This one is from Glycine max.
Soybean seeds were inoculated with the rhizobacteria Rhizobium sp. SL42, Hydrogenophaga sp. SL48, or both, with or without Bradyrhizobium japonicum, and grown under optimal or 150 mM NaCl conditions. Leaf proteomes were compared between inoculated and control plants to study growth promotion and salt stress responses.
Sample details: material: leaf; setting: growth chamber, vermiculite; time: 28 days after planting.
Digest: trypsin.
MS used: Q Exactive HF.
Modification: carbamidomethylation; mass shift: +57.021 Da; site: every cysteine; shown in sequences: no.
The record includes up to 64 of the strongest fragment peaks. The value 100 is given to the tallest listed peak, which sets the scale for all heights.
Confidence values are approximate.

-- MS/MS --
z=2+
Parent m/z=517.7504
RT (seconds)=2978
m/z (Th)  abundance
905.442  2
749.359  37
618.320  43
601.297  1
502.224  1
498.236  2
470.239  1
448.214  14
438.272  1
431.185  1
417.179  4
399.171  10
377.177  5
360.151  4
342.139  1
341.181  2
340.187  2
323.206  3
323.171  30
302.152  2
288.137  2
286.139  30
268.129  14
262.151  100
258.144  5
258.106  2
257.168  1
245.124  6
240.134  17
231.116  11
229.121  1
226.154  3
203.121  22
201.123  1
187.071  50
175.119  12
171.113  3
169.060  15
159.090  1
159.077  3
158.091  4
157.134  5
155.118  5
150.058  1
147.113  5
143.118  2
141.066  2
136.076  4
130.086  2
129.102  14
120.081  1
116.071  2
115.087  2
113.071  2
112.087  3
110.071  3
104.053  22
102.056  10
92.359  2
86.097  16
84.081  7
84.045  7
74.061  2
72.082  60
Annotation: 72.082 V immonium | 84.045 E-H2O immonium | 102.056 a1 | 104.053 M immonium | 112.087 R-NH3 immonium | 143.118 internal VA-CO | 158.091 y1-NH3 | 159.077 a2 | 169.060 b2-H2O | 171.113 internal VA | 175.119 y1 | 187.071 b2 | 203.121 internal VM-CO | 231.116 internal VM | 245.124 y2-NH3 | 258.106 internal AAD | 258.144 a3 | 262.151 y2 | 268.129 b3-H2O | 286.139 b3 | 288.137 internal GVM | 302.152 internal MVA | 360.151 y3-NH3 | 377.177 y3 | 399.171 b4-H2O | 417.179 b4 | 431.185 y4-NH3 | 448.214 y4 | 498.236 b5-H2O | 502.224 y5-NH3 | 601.297 y6-NH3 | 618.320 y6 | 749.359 y7 | 905.442 y9
Call: EGVMVAADSR
Conf.: 99%
Molecular formula: C41H71N13O16S; Monoisotopic mass: 1033.4862 Da; Mass error: +0.0 ppm; Intensity explained: 79%; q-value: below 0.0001; Order not fixed by the main ion series: V5-A6